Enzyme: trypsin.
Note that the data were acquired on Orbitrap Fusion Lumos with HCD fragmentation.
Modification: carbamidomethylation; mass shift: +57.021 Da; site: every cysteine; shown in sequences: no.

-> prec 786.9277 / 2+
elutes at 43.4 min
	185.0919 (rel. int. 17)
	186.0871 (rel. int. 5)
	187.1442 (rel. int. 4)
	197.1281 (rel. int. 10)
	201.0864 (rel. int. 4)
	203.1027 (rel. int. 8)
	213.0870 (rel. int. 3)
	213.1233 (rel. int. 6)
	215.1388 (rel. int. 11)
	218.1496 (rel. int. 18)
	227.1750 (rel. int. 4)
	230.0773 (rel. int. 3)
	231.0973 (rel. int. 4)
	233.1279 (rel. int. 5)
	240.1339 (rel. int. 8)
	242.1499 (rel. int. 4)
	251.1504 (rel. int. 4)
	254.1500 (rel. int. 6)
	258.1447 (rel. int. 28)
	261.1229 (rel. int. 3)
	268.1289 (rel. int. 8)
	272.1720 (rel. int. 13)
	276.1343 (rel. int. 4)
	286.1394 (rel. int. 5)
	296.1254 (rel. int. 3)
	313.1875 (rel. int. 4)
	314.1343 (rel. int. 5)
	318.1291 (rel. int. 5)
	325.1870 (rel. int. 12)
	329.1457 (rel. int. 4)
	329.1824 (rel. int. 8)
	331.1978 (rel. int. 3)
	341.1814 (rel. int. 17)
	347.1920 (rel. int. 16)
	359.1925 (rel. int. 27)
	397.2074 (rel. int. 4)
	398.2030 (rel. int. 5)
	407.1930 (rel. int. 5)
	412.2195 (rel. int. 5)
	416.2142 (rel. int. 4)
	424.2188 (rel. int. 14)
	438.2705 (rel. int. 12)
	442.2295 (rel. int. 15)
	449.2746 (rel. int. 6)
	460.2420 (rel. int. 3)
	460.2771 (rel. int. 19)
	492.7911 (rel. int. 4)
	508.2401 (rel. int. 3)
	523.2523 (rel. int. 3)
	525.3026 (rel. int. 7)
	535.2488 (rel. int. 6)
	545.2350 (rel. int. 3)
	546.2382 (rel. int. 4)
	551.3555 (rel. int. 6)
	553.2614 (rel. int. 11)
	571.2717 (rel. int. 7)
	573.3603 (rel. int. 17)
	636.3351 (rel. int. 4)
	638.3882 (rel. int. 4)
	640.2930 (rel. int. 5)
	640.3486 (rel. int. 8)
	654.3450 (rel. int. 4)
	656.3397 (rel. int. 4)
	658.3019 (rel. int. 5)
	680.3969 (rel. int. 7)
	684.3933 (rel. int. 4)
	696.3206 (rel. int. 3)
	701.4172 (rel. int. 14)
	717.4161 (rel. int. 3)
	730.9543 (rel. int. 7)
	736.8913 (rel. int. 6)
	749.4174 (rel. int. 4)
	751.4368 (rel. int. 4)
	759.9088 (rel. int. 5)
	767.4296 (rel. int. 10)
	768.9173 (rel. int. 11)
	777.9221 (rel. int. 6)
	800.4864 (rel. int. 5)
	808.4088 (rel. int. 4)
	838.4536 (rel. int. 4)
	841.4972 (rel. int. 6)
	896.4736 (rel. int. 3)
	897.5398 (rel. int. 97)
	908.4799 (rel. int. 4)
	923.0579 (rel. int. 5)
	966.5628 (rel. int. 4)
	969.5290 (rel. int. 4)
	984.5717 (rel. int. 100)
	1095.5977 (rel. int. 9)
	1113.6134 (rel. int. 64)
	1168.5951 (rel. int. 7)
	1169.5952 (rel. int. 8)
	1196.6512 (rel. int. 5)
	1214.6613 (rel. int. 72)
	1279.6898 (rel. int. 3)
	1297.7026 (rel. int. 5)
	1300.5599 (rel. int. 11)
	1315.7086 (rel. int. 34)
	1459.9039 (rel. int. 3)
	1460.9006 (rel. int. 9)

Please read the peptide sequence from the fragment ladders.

The uncharged mass of the precursor at m/z 786.9277 (2+) is 1571.841 Da.

The y ladder begins at 19.018 (water plus a proton) and is read from the C-terminus:
y2 218.1496: +199.1318 = tentatively A + K, order unknown
y3 347.1920: +129.0424 = E
y4 460.2771: +113.0851 = L/I
y5 573.3603: +113.0832 = L/I
y6 701.4172: +128.0569 = Q
y7 800.4864: +99.0692 = V
y8 897.5398: +97.0534 = P
y9 984.5717: +87.0319 = S
y10 1113.6134: +129.0417 = E
y11 1214.6613: +101.0479 = T
y12 1315.7086: +101.0473 = T
From: last y ion; to: whole peptide (MH+); difference: 257.14 = tentatively E + K, or R + T, order unknown

b ions in order from the N-terminus, measured from a proton (1.007):
b? 258.1447: +257.1374 = tentatively E + K, or R + T, order unknown
b? 359.1925: +101.0478 = T
b? 460.2420: +101.0495 = T

From these steps alone: [gap 257.1374]TTESPVQLLE[gap 199.1318]. Each L may be isoleucine.

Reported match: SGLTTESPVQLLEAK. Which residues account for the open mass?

Gap 257.1374 -> SGL (257.138)
Gap 199.1318 -> AK (199.132)
Total: 1571.841 Da calculated, 1571.841 Da from the precursor.

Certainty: 0.99
Peaks accounted for: int(SP) at 185.0919; int(LT-28) at 187.1442; int(PV) at 197.1281; int(EA) at 201.0864; int(TT) at 203.1027; int(TE-18) at 213.0870; int(LT) at 215.1388; y2 at 218.1496; int(LL) at 227.1750; int(TE) at 231.0973; b3-18 at 240.1339; int(QL) at 242.1499; b3 at 258.1447; int(ESP-18) at 296.1254; int(ESP) at 314.1343; int(TES) at 318.1291; int(PVQ) at 325.1870; y3-18 at 329.1824; a4 at 331.1978; b4-18 at 341.1814; y3 at 347.1920; b4 at 359.1925; int(SPVQ) at 412.2195; int(PVQL) at 438.2705; b5-18 at 442.2295; y8^2 at 449.2746; b5 at 460.2420; y4 at 460.2771; y9^2 at 492.7911; int(PVQLL) at 551.3555; b6-18 at 571.2717; y5 at 573.3603; b7-18 at 658.3019; int(PVQLLE) at 680.3969; y6-17 at 684.3933; y6 at 701.4172; precursor-18^2 at 777.9221; y7 at 800.4864; y8 at 897.5398; y9-18 at 966.5628; y9 at 984.5717; y10-18 at 1095.5977; y10 at 1113.6134; y11-18 at 1196.6512; y11 at 1214.6613; y12-18 at 1297.7026; y12 at 1315.7086